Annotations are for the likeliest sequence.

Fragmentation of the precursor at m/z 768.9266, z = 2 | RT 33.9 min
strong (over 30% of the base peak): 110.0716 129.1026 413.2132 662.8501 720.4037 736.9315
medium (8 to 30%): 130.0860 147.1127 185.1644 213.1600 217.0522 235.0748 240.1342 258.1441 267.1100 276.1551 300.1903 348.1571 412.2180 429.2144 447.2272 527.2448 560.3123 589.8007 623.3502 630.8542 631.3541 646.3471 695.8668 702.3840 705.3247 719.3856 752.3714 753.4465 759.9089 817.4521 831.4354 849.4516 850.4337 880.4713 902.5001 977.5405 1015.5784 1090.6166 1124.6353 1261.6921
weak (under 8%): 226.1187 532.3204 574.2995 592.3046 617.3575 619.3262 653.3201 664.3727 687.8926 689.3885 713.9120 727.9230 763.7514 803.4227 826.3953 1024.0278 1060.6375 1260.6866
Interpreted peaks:
147.1127	y1 +K
276.1551	y2 +E
413.2132	y3 +H
623.3502	y5 +PL
720.4037	y6 +P
849.4516	y7 +E
977.5405	y8 +K
1090.6166	y9 +L
619.3262	y10++ +M(ox)
662.8501	y11++ +S
719.3856	y12++ +L
213.1600	b2 +VL
300.1903	b3 +S
447.2272	b4 +M(ox)
560.3123	b5 +L
817.4521	b7 +KE
1124.6353	b10 +PPL
1261.6921	b11 +H
631.3541	b11++
695.8668	b12++ +E
129.1026	y1-H2O
130.0860	y1-NH3
258.1441	y2-H2O
702.3840	y6-H2O
831.4354	y7-H2O
1260.6866	y11-CH4SO
630.8542	y11-CH4SO++
429.2144	b4-H2O
753.4465	b7-CH4SO
1060.6375	b10-CH4SO
185.1644	a2
736.9315	precursor-CH4SO++
759.9089	precursor-H2O++
235.0748	internal-SM(ox)
267.1100	internal-HE
348.1571	internal-LSM(ox)
574.2995	internal-PPLHE
110.0716	immonium H
Best match: VLSM(ox)LKEPPLHEK [near certain]
Chemical formula: C69H117N17O20S
Calculated mass: 1535.8382 Da
Error: +0.3 ppm
Backbone bonds with an ion: 11 of 12
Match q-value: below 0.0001
Species: Mus musculus
Observed mass: 1535.839 Da
Order not fixed by the main ion series: P9-L10

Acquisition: Taxonomy: Mus musculus. Sample details: strain: NRAS-mutated mouse melanoma cells; material: cultured melanoma cells; medium: HAM F-12 with 10% fetal bovine serum; extract: anti-ARAF immunoprecipitation, on-bead tryptic digest. For digestion, trypsin was used. The measurements used Q Exactive HF-X as the mass spectrometer and HCD for fragmentation.